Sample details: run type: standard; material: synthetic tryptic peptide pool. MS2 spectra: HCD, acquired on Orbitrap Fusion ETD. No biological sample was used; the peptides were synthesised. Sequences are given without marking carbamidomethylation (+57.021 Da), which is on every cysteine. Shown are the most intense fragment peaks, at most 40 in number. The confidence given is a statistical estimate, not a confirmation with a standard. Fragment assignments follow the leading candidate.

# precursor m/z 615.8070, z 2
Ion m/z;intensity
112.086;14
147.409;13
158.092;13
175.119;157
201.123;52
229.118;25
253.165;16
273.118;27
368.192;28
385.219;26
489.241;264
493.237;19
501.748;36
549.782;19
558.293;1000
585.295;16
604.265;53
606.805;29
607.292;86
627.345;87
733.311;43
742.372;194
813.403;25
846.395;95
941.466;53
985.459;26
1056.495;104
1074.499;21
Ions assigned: 112.086 immonium R-NH3, 158.092 y1-NH3, 175.119 y1, 201.123 a2, 229.118 b2, 273.118 y2-NH3, 368.192 b3-NH3, 385.219 b3, 489.241 y4, 493.237 y8-NH3²⁺, 501.748 y8²⁺, 549.782 y9-NH3²⁺, 558.293 y9²⁺, 604.265 y5, 606.805 parent-H2O²⁺, 607.292 parent-NH3²⁺, 627.345 b5, 733.311 y6, 742.372 b6, 813.403 b7, 846.395 y7, 941.466 b8, 985.459 y8-NH3, 1056.495 b9
Match: DLRLEDAQDR - 0.99
Theoretical neutral mass: 1229.6000 Da
Mass error: -0.5 ppm
Matched intensity: 97%
Cleavages seen: 9 of 9
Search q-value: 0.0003
Observed mass: 1229.599 Da
Order not shown by the fragments: none